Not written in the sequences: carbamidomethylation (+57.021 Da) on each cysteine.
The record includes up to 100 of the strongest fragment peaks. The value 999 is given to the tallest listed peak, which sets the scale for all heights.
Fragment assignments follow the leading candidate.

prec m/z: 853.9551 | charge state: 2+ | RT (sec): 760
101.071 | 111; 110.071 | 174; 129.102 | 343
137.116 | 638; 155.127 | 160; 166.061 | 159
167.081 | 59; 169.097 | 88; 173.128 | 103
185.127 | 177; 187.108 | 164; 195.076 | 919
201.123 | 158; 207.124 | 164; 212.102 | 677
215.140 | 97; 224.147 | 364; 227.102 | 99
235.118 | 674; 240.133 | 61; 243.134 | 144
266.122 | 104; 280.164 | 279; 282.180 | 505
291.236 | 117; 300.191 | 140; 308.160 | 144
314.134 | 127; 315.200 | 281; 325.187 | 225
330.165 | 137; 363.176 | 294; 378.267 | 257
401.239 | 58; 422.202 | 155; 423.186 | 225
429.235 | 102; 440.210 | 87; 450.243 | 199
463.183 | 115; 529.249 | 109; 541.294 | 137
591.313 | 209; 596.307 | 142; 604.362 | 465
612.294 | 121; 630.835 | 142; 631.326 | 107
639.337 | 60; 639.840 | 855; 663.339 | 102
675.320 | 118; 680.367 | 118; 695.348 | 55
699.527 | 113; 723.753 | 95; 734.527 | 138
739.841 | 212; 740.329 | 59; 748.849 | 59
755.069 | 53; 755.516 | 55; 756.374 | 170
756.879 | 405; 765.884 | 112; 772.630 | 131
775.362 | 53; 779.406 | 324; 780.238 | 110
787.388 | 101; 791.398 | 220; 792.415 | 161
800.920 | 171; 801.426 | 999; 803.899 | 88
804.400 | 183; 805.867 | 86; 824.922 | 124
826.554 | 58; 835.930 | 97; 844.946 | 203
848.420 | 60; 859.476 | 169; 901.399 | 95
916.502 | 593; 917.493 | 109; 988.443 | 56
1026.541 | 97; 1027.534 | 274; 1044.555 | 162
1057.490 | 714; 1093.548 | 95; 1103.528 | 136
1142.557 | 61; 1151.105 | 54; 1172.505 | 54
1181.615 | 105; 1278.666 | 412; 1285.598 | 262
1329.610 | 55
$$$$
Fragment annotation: 101.071 is immonium Q | 110.071 is immonium H | 137.116 is y1-H2O+ | 155.127 is y1+ | 169.097 is b2-H2O+ | 187.108 is b2+ | 212.102 is int GPG | 282.180 is b3-H2O+ | 291.236 is y2+ | 300.191 is b3+ | 314.134 is int PES | 330.165 is int SLE | 363.176 is int PHQ | 378.267 is y3+ | 401.239 is a4+ | 429.235 is b4+ | 450.243 is y9-NH3++ | 591.313 is y11++ | 604.362 is y5+ | 630.835 is y12-H2O++ | 631.326 is y12-NH3++ | 639.840 is y12++ | 663.339 is b6+ | 695.348 is y13-H2O++ | 791.398 is b7+ | 844.946 is prec-H2O++ | 848.420 is b8+ | 859.476 is y8+ | 916.502 is y9+ | 1026.541 is y10-H2O+ | 1027.534 is y10-NH3+ | 1044.555 is y10+ | 1103.528 is b11+ | 1181.615 is y11+ | 1278.666 is y12+
Suggested sequence: VSLEPHQGPGTPESK[Label:13C(6)15N(2)]K[Label:13C(6)15N(2)]
Confidence: 0.99
Modified residues: a heavy SILAC label on K15 and a heavy SILAC label on K16
Calculated mass: 1705.8970 Da
Precursor mass error: -0.8 ppm
Intensity explained: 42%
Bond coverage: 11 of 15
Protein match: Nuclear mitotic apparatus protein 1 (NUMA1, Q14980)
Residues: 1990-2005
Measured neutral mass: 1705.896 Da
Stretches of unproven order: V1-S2, P9-T11, P12-E13

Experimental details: Species: Homo sapiens. The study seeks nuclear proteins that bind specifically to nucleosomes carrying H2A lysine 119 monoubiquitination. Immobilised unmodified H2A or H2AK119ub1 mononucleosomes were incubated with SILAC light or heavy 293T nuclear extracts, and the pull-downs were combined and analysed in forward and label-swapped reverse experiments, each in duplicate. Sample conditions: strain: HEK293T; material: nuclear extract pull-down; extract: mononucleosome pull-down, in-gel digest; bait: H2AK119ub1 mononucleosome and unmodified H2A mononucleosome mixed. For digestion, trypsin was used. Instrument: Q Exactive (fragmentation by HCD).